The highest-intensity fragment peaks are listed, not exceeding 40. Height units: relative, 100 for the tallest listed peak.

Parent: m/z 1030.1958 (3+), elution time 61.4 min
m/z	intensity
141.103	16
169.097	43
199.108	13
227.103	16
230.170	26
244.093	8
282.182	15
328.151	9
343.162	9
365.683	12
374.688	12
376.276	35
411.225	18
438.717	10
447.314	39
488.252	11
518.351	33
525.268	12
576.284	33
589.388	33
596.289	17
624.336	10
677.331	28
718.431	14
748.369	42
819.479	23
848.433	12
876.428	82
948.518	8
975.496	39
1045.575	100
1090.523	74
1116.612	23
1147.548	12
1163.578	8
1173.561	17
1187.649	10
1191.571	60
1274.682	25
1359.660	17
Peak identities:
ion	m/z
y1	376.276
y2	447.314
y3	518.351
y4	589.388
y5	718.431
y6	819.479
y7	948.518
y8	1045.575
y9	1116.612
y10	1187.649
y11	1274.682
b4	576.284
b5	677.331
b6	748.369
b7	876.428
b8	975.496
b9	1090.523
b10	1191.571
b12	1359.660
b10-H2O	1173.561
a7	848.433
a10	1163.578
PA-CO internal	141.103
PA internal	169.097
TP internal	199.108
PE internal	227.103
EN internal	244.093
PAI internal	282.182
PET internal	328.151
QVD internal	343.162
PAIE internal	411.225
PAIEN internal	525.268
PAIENV internal	624.336
cleaved tag	230.170
Call: [TMT6plex]-GSSDTAQVDTPAIENVSAAPETEAAAK[TMT6plex]
Estimated confidence: 99%
Modifications: a TMT 6/10/11-plex tag on the N-terminus and a TMT 6/10/11-plex tag on K27
Calculated monoisotopic mass: 3087.5614 Da
Mass error: +1.4 ppm
Explained intensity: 93%
Measured neutral mass: 3087.566 Da

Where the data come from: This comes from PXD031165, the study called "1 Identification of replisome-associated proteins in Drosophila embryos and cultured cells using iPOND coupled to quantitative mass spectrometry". Organism of origin: Drosophila melanogaster. Sample conditions: extract: iPOND streptavidin pull-down of EdU-labelled nascent chromatin; multiplexed conditions: EdU pulse and thymidine chase replicates. Proteins were proteolysed with trypsin. The technique used to fragment the peptides was HCD.